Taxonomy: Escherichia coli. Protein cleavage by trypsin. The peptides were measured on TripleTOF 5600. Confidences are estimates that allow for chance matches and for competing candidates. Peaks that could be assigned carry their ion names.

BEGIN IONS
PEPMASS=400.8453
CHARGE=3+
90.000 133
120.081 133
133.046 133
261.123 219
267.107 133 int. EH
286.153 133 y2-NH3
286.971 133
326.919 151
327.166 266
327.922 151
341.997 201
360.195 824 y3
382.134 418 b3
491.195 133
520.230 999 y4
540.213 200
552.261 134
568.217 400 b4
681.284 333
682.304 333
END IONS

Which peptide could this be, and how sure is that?
DEHWIC[Carbamidomethyl]GQR
Confidence: near certain
Alternatives: none

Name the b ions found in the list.
b3 and b4.

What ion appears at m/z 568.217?
m/z 568.217 represents b4, namely the first 4 residues (DEHW), charge 1+.

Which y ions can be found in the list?
y3 and y4.